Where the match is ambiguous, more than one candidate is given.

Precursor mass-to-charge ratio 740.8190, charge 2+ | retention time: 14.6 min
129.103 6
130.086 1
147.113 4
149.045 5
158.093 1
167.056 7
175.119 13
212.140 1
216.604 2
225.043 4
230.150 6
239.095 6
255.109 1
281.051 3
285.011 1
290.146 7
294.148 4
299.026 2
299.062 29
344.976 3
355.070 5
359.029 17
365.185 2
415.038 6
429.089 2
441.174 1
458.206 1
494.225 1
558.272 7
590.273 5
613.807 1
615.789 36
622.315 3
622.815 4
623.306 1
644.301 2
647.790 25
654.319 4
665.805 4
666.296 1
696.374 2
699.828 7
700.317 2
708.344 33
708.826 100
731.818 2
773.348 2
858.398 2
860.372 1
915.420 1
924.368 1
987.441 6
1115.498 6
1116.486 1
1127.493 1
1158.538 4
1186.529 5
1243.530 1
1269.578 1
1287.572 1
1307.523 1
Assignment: ADDRVSEAAM[+15.9949]EDR - probable
Mods: oxidation on M10 | Formula: C56H93N19O26S | Monoisotopic mass: 1479.6260 Da | Share of listed intensity explained: 48% | Bonds covered: 8 of 12 | Protein: Sulfate adenylyltransferase subunit 2 (cysD, Q0RNX9) | Protein positions: 286-298 | Species: Frankia alni | Measured neutral mass: 1479.623 Da | Residues whose order the peaks leave open: A1-D2, R4-V5, M10-E11
Interpreted peaks: 158.09 [y1-NH3+]; 175.12 [y1+]; 290.15 [y2+]; 441.17 [b4-NH3+]; 590.27 [y10++]; 615.79 [y11-CH4SO++]; 644.30 [b6+]; 647.79 [y11++]; 708.83 [parent-CH4SO++]; 731.82 [parent-H2O++]; 773.35 [b7+]; 860.37 [y8-CH4SO+]; 915.42 [b9+]; 924.37 [y8+]; 1127.49 [b11-CH4SO+]
Likely interfering peptide: GDITRDEAEQAM[+15.9949]K/2 at m/z 740.34, with 147.11 [y1+]; 294.15 [y2+]; 365.19 [y3+]; 858.40 [b8+]; 987.44 [b9+]; 1115.50 [b10+]; 1186.53 [b11+]

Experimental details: Sample organism: Frankia alni ACN14a. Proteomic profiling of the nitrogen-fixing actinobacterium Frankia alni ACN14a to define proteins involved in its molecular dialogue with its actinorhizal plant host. Sample details: strain: ACN14a. Protein digestion was performed with trypsin. Acquired on Q Exactive.